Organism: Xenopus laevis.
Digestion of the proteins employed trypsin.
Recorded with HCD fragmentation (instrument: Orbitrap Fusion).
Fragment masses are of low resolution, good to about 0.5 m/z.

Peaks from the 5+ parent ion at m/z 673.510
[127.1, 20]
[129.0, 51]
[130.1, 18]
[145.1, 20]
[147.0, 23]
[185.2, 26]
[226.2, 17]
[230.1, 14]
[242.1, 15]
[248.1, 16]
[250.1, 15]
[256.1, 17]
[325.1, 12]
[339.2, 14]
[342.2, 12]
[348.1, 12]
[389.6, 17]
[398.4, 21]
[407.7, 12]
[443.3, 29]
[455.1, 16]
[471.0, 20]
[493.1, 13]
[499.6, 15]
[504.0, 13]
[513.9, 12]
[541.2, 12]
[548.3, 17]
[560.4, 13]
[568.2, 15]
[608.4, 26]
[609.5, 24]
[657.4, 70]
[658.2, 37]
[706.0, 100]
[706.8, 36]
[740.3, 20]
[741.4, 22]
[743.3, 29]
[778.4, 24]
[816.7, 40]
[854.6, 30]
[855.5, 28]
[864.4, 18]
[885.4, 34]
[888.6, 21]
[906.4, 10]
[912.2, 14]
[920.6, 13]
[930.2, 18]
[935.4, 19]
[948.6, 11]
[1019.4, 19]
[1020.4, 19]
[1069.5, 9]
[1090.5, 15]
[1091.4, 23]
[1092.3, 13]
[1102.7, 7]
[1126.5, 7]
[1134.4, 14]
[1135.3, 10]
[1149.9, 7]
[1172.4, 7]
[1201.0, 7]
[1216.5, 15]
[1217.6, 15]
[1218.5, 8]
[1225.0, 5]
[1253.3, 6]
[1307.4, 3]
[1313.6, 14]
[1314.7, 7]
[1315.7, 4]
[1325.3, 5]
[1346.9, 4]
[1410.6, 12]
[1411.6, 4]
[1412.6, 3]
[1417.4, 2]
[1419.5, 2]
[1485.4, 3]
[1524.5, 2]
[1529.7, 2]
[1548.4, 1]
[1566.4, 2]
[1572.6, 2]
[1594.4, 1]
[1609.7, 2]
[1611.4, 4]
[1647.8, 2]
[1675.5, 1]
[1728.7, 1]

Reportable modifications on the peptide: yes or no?
No, nothing to report.

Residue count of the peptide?
Length: 32 residues.

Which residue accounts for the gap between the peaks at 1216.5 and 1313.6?
A residue mass of 97.1, that of proline (P), matches the observed gap of 97.1.

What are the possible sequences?
- GSEPSTAATDDDDFDDDKAPPPAIAPRPEHTK, 99%

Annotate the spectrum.
147.0 y1+, 248.1 y2+, 864.4 y7+, 935.4 y8+, 560.4 y10++, 1216.5 y11+, 1313.6 y12+, 657.4 y12++, 1410.6 y13+, 706.0 y13++, 741.4 y14++, 920.6 y17++, 816.7 y22+++, 888.6 y24+++, 145.1 b2+, 1524.5 b15+, 129.0 y1-H2O+, 230.1 y2-H2O+, 127.1 b2-H2O+, 256.1 b3-H2O+, 541.2 b6-H2O+, 1314.7 y12+ 13C, 1411.6 y13+ 13C